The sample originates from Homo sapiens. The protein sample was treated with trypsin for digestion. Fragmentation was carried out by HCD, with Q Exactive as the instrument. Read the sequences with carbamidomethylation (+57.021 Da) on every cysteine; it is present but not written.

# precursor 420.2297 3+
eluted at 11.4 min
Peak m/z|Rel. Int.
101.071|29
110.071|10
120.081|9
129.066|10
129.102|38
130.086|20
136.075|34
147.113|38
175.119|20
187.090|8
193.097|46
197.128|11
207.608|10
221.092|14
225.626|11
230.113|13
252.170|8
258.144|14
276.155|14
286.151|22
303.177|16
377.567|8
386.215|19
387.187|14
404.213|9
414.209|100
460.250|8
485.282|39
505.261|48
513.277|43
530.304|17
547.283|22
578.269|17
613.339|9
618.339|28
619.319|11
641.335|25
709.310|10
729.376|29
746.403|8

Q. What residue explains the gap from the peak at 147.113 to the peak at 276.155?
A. Observed 129.042, residue mass 129.043, matched to glutamate (E).

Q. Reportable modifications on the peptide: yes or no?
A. None.

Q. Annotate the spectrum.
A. {"y1": 147.11, "y2": 276.16, "y3": 404.21, "y4": 505.26, "y5": 618.34, "y6": 746.40, "b2": 286.15, "b3": 414.21, "b3²⁺": 207.61, "b4": 513.28, "b5": 641.34, "y1-H2O": 129.10, "y1-NH3": 130.09, "y2-H2O": 258.14, "y3-NH3": 387.19, "y6-NH3": 729.38, "a3": 386.22, "a4": 485.28, "a5": 613.34, "internal TQ": 230.11, "imm. Q": 101.07}

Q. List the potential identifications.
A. REQVQITQEK [confident]

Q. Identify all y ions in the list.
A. y1, y2, y3, y4, y5 and y6.

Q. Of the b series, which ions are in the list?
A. b2, b3, b4 and b5.

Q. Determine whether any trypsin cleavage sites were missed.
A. Yes, 1: after R1.